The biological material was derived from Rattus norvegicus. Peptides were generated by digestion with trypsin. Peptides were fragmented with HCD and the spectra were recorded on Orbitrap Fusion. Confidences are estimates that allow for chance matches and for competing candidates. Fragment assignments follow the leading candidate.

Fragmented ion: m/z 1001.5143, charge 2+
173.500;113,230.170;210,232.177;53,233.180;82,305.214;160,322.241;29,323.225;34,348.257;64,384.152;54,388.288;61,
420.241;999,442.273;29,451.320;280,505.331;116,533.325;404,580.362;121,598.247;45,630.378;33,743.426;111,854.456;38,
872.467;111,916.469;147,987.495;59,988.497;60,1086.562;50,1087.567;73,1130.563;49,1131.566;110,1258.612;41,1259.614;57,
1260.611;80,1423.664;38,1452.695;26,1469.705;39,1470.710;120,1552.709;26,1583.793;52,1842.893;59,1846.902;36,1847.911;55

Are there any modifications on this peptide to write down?
Yes. The peptide carries the following: a TMTpro tag on the N-terminus and a TMTpro tag on K12.

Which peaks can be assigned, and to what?
451.320 (y1 +K[+304.2071]), 580.362 (y2 +E), 743.426 (y3 +Y), 872.467 (y4 +E), 987.495 (y5 +D), 1086.562 (y6 +V), 1258.612 (y8 +GD), 1469.705 (y10 +PN), 420.241 (b1 +[+304.2071]-D), 533.325 (b2 +L), 630.378 (b3 +P), 916.469 (b6 +NGD), 1130.563 (b8 +VD), 1259.614 (b9 +E), 854.456 (y4-18), 505.331 (a2), 384.152 (internal PNGD), 598.247 (internal PNGDVD), 305.214 (tag ion), 988.497 (y5 iso1), 1260.611 (b9 iso1)

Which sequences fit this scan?
[+304.2071]-DLPNGDVDEYEK[+304.2071]
Assignment confidence: 0.99

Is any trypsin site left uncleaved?
No.